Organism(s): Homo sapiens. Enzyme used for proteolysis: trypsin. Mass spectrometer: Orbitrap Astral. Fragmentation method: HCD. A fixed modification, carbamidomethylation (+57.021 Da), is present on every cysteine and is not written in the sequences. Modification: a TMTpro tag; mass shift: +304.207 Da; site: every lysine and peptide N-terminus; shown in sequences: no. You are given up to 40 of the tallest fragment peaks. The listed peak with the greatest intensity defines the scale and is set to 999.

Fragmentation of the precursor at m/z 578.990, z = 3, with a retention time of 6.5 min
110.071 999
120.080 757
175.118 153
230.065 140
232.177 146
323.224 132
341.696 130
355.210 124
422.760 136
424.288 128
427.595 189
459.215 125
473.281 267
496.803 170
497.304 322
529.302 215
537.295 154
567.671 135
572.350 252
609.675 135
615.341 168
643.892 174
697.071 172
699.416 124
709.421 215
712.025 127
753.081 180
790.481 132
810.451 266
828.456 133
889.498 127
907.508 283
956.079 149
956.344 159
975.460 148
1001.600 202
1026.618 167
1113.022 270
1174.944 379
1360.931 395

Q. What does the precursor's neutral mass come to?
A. The m/z less the proton mass (1.00728), all multiplied by 3, is 1733.948 Da.

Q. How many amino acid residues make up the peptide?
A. 12 residues long.

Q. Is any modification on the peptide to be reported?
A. The answer is no.

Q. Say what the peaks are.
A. 175.118 [y1], 473.281 [y4], 572.350 [y5], 709.421 [y6], 355.210 [y6(2+)], 810.451 [y7], 907.508 [y8], 828.456 [b4], 889.498 [y8-H2O], 424.288 [a1], 699.416 [a3], 110.071 [H immonium], 120.080 [F immonium]

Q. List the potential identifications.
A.
1. FQFTPTHVGLQR: secure, 99%

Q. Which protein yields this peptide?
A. Protein 4.2 (EPB42, P16452), residues 652 to 663.